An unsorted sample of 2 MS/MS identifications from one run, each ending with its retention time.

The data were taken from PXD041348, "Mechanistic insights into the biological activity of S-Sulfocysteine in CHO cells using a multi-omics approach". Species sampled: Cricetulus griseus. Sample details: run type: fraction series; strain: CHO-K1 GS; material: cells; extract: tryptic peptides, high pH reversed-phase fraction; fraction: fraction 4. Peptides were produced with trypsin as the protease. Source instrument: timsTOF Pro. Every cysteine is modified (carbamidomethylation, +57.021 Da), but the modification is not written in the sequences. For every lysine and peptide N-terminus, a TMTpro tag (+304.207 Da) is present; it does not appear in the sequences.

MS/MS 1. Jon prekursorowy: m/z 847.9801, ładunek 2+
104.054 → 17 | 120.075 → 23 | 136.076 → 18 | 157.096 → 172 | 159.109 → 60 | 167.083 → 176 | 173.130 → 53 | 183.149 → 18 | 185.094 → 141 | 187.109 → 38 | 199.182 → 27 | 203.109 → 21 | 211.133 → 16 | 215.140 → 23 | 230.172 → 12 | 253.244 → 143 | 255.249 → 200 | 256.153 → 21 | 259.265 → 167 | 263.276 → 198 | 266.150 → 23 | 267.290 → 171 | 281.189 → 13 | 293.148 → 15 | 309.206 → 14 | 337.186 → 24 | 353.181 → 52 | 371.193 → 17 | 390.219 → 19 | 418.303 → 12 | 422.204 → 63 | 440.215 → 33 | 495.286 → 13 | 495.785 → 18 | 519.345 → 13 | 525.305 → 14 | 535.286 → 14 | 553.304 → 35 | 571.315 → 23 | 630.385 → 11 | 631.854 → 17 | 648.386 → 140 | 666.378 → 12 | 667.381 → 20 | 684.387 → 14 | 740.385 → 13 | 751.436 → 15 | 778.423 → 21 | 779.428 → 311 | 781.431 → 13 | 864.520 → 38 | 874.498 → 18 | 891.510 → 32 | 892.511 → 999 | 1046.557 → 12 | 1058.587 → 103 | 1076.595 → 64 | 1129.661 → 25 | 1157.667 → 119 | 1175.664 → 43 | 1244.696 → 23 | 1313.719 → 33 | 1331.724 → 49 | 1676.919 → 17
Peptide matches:
- LTEMLPSVSSILT [0.99]
Identified fragments: 104.054 (Imm-M), 187.109 (internal SV), 215.140 (y2-H2O+), 371.193 (internal PSVS), 519.345 (b2+), 648.386 (b3+), 751.436 (a4+), 779.428 (b4+), 864.520 (a5+), 874.498 (b5-H2O+), 892.511 (b5+), 1058.587 (b7-H2O+), 1076.595 (b7+), 1175.664 (b8+), 1244.696 (b9-H2O+), 1331.724 (b10-H2O+)
tR = 172.1 min

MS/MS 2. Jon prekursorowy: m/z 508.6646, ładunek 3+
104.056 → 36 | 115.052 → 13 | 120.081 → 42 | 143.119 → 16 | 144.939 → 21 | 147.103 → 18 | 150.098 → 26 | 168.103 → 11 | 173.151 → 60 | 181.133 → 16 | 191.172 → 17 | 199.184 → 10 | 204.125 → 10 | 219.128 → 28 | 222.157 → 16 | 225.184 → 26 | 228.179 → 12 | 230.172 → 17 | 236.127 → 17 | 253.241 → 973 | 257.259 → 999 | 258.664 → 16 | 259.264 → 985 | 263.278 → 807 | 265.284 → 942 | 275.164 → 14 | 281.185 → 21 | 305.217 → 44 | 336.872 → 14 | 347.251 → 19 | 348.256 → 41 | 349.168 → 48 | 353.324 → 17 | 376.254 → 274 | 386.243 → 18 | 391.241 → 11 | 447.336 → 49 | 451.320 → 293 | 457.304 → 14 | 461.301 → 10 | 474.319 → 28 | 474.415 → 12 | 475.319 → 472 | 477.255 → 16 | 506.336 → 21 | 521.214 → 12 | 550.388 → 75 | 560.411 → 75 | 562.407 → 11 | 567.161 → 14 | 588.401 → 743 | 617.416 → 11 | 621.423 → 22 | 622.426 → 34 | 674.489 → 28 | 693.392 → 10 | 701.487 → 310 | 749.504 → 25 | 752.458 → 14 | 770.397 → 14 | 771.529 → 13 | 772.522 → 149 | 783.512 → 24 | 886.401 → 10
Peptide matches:
- AVLLAMAVK [0.99]
Identified fragments: 348.256 (a1+), 376.254 (b1+), 451.320 (y1+), 457.304 (b2-H2O+), 475.319 (b2+), 550.388 (y2+), 560.411 (a3+), 588.401 (b3+), 621.423 (y3+), 701.487 (b4+), 752.458 (y4+), 772.522 (b5+)
tR = 138.4 min